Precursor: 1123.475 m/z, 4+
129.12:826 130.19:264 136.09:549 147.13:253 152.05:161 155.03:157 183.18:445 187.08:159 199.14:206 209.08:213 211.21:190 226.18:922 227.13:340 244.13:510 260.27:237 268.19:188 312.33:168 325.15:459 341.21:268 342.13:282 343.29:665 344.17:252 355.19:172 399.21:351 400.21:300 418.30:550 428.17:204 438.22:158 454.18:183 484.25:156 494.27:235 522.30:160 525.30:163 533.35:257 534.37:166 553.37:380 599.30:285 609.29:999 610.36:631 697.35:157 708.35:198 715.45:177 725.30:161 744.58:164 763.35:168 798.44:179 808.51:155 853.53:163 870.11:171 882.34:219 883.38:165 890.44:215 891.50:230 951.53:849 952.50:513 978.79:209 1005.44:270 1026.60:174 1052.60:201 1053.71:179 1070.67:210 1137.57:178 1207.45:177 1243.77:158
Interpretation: unassigned

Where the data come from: The origin of the sample is Mus musculus. Data were collected on Orbitrap Fusion Lumos. Fragment tolerance: 0.5 m/z.